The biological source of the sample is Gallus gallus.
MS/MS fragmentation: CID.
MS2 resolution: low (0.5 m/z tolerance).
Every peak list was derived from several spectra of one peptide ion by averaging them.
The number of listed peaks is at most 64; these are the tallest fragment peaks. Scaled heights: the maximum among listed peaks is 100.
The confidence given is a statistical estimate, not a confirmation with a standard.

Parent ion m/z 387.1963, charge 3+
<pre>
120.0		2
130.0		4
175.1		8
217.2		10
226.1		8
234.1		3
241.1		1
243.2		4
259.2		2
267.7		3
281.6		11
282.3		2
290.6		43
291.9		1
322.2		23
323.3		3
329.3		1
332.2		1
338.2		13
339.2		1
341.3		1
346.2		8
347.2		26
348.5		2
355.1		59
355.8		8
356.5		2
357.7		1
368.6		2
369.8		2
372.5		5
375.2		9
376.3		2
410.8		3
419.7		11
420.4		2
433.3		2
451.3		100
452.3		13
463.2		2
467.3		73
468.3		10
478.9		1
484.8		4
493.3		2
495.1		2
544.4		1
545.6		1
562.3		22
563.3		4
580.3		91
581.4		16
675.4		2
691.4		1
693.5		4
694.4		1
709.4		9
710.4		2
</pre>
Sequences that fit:
  HSLELEEFR (0.99)
Mods: none | Intensity explained: 81% | Taxon: Gallus gallus | Order not shown by the fragments: H1-L3, L5-E6
What each peak is:
451.3  y3+
580.3  y4+ or b5+
467.3  b4+
355.1  b6++
290.6  y4++ or b5++
347.2  y5++
322.2  y2+
562.3  b5-H2O+ or y4-H2O+
338.2  b3+
452.3  y3+ isotope
419.7  b7++
281.6  b5-H2O++ or y4-H2O++
709.4  b6+
175.1  y1+
346.2  b6-H2O++
693.5  y5+
234.1  b4++
410.8  b7-H2O++
433.3  y3-H2O+
675.4  y5-H2O+
710.4  b6+ isotope
694.4  y5+ isotope